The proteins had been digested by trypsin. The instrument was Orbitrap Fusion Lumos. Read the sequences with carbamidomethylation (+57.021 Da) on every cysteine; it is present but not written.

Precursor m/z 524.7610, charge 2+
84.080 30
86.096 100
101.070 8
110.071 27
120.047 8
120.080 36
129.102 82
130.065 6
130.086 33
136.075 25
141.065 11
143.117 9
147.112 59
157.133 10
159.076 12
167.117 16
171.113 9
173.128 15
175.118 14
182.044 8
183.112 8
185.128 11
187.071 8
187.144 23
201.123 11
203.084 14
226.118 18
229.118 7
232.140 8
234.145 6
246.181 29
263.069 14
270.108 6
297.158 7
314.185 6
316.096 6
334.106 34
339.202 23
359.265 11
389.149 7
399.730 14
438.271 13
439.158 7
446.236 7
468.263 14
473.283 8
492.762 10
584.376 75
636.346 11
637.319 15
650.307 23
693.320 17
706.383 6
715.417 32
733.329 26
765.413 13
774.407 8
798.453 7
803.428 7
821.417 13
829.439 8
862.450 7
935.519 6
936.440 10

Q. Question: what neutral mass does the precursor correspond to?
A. Taking the proton mass 1.00728 off the m/z and then multiplying by 2 gives 1047.507 Da.

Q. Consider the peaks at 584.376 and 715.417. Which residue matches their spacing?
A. Measured gap 131.041 versus residue mass 131.040: a match to methionine (M).

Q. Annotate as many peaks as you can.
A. 147.112 [y1 +K], 246.181 [y2 +V], 359.265 [y3 +L], 584.376 [y5 +PQ], 715.417 [y6 +M], 862.450 [y7 +M(ox)], 187.071 [b2 +AD], 334.106 [b3 +M(ox)], 129.102 [y1-18], 130.086 [y1-17], 798.453 [y7-64], 270.108 [b3-64], 316.096 [b3-18], 159.076 [a2], 492.762 [precursor-64^2+], 339.202 [PQL internal], 438.271 [PQLV internal], 84.080 [Imm-K-17], 86.096 [Imm-L/I], 101.070 [Imm-Q]

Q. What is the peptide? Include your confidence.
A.
- ADM(ox)MPQLVK (99%)
Likely co-fragmented peptide: LGIKFDEVK, 2+, precursor 524.80. Ions: 171.113 [b2], 637.319 [y5], 765.413 [y6], 803.428 [b7], 935.519 [y8]